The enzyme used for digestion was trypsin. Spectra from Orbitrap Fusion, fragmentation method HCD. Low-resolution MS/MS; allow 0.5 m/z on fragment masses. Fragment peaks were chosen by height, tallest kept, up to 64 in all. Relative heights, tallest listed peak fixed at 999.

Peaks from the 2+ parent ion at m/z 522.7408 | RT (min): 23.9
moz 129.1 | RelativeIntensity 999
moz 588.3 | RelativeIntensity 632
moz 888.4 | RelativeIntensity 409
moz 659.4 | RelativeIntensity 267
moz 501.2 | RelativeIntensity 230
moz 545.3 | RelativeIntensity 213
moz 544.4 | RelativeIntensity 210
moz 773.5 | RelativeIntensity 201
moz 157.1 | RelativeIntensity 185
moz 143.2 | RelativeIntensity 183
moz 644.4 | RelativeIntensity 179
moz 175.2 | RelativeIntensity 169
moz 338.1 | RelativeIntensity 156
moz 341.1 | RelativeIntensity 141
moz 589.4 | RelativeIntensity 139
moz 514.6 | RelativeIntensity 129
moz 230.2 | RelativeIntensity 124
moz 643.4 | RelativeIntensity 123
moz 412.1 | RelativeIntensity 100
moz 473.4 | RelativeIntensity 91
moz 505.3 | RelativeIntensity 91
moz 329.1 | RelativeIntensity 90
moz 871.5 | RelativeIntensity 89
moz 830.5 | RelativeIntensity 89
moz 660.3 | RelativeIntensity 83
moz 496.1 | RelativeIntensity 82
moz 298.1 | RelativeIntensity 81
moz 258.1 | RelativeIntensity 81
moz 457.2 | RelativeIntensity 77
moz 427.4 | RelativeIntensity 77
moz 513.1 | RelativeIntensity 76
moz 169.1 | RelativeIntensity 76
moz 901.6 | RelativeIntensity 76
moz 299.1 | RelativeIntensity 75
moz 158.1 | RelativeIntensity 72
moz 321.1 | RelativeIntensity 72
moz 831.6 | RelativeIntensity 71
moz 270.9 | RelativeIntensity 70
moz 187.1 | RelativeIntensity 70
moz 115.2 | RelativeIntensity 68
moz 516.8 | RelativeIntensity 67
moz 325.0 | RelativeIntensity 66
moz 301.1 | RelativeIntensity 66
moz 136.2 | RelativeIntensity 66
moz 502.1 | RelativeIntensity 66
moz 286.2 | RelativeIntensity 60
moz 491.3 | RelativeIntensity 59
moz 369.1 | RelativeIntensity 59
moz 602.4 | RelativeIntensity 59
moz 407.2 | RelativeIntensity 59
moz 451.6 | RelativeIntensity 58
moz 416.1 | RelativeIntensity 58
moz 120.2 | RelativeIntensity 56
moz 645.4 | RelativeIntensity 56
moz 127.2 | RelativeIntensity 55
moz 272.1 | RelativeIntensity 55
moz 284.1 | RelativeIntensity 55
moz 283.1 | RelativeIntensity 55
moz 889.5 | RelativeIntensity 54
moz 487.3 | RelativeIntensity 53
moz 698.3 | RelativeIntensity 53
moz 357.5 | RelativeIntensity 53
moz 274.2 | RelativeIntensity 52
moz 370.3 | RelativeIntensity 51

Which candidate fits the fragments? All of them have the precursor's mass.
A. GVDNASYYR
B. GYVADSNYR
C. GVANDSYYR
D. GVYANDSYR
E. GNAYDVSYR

GVDNASYYR (A). The number of matched b and y ions is 11 for A, 2 for B, 8 for C, 6 for D and 2 for E.

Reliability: 0.99
Peaks accounted for: 129.1 is a2; 136.2 is Imm-Y; 157.1 is b2; 175.2 is y1; 338.1 is y2; 369.1 is b4-NH3; 457.2 is b5; 501.2 is y3; 502.1 is y3 13C; 544.4 is b6; 588.3 is y4; 589.4 is y4 13C; 659.4 is y5; 660.3 is y5 13C; 773.5 is y6; 888.4 is y7; 889.5 is y7 13C